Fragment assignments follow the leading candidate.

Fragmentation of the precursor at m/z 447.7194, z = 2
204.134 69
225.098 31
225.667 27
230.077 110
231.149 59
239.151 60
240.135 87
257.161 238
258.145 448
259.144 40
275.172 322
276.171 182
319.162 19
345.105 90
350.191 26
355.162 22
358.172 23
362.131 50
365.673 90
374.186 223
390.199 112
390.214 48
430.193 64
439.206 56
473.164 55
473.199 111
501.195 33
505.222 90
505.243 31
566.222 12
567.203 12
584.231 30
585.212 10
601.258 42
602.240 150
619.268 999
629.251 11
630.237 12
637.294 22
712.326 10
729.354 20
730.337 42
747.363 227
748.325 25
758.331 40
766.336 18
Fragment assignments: internal ND (230.08), y2-H2O (257.16), y2-NH3 (258.15), b2-NH3 (259.14), y2 (275.17), b2 (276.17), internal NDD (345.11), internal KND (358.17), y6-NH3 2+ (365.67), y6 2+ (374.19), y3 (390.20), b3 (390.21), p-NH3 2+ (439.21), internal NDDQ (473.16), internal KNDD (473.20), y4 (505.22), b4 (505.24), y5-H2O (601.26), y5-NH3 (602.24), y5 (619.27), y6-H2O (729.35), y6-NH3 (730.34), y6 (747.36), b6 (748.33)
Peptide: FKNDDQK 0.99
Mods: none
Monoisotopic mass: 893.4243 Da
Error: -0.1 ppm
Share of listed intensity explained: 84%
Cleavages seen: 6 of 6
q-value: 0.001
Cleavage: one end was not made by the enzyme
Order not shown by the fragments: none

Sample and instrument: Peptides were produced with trypsin as the protease. Data were collected with HCD fragmentation on Orbitrap Exploris 480.